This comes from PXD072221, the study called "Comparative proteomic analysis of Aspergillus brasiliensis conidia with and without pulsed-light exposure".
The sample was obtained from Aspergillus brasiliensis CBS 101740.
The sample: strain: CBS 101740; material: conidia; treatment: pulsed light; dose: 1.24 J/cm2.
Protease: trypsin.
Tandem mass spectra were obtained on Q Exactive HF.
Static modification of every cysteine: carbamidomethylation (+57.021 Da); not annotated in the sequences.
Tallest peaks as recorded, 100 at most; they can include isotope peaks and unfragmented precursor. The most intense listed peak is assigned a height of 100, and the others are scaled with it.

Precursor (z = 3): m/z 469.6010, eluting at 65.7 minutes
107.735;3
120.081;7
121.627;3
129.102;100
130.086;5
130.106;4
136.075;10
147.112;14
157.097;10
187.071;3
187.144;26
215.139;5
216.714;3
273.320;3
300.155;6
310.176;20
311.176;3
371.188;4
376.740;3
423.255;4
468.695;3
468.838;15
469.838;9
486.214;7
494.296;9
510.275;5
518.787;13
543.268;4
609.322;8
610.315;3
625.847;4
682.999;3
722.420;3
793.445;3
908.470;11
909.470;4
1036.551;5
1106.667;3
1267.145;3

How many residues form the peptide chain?
It contains 13 residues.

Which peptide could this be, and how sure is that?
1) GVTIKDALDAIYK	very strong

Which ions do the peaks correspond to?
147.112 [y1]; 310.176 [y2]; 423.255 [y3]; 494.296 [y4]; 609.322 [y5]; 793.445 [y7]; 908.470 [y8]; 518.787 [y9++]; 625.847 [y11++]; 157.097 [b2]; 130.086 [y1-NH3]; 510.275 [y9-NH3++]; 129.102 [a2]; 187.071 [DA internal]; 187.144 [TI-CO internal]; 215.139 [TI internal]; 300.155 [DAL internal]; 136.075 [Y immonium]; 130.106 [a2 isotope]; 909.470 [y8 isotope]

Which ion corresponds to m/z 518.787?
You are looking at y9++ at m/z 518.787, which corresponds to the last 9 residues (KDALDAIYK), charge 2+.

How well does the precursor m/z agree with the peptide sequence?
The mass error is -0.4 ppm, as the calculated m/z is 469.6012.

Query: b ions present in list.
b2.

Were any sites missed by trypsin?
The chain stayed uncut after K5, which makes 1.